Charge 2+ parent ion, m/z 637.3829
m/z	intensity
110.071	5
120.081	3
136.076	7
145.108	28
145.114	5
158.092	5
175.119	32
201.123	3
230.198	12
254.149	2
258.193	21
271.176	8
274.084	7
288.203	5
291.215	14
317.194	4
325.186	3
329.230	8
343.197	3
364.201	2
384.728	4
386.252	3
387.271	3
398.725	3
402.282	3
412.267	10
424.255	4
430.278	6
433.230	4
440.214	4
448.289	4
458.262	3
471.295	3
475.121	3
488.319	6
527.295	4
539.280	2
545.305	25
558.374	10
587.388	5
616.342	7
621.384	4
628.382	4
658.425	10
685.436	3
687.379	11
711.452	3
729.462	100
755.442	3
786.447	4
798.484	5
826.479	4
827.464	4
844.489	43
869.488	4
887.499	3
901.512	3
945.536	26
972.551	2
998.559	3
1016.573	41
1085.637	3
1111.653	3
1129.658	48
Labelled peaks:
* 175.12 = y(1)
* 288.20 = y(2)
* 387.27 = y(3)
* 488.32 = y(4)
* 587.39 = y(5)
* 658.43 = y(6)
* 729.46 = y(7)
* 844.49 = y(8)
* 945.54 = y(9)
* 1016.57 = y(10)
* 258.19 = b(1)
* 329.23 = b(2)
* 430.28 = b(3)
* 545.31 = b(4)
* 616.34 = b(5)
* 687.38 = b(6)
* 786.45 = b(7)
* 887.50 = b(8)
* 158.09 = y(1)-NH3
* 271.18 = y(2)-NH3
* 471.30 = y(4)-NH3
* 711.45 = y(7)-H2O
* 826.48 = y(8)-H2O
* 827.46 = y(8)-NH3
* 998.56 = y(10)-H2O
* 412.27 = b(3)-H2O
* 527.30 = b(4)-H2O
* 869.49 = b(8)-H2O
* 230.20 = a(1)
* 402.28 = a(3)
* 628.38 = precursor-H2O 2+
* 201.12 = int. VT
* 343.20 = int. AAVT
* 145.11 = whole tag
Proposed peptide: (itraq4)-LATN(deam)AAVTVLR
Confidence: 0.99
Other candidates: n/a
PTMs: an iTRAQ 4-plex tag on the N-terminus and deamidation on N4
Molecular formula: C53[13C]3H100N15[15N]O17
Calculated mass: 1272.7523 Da
Precursor error: -0.9 ppm
Share of listed intensity explained: 73%
Backbone bonds with an ion: 10 of 10
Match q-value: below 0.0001
Precursor neutral mass: 1272.751 Da
Order taken from the database: none

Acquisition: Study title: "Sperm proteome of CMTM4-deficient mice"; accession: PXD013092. Organism(s): Mus musculus. Recorded for this sample: material: sperm; itraq mix: Cmtm4 knockout and wild type. Proteins were digested with trypsin. Spectra from Q Exactive.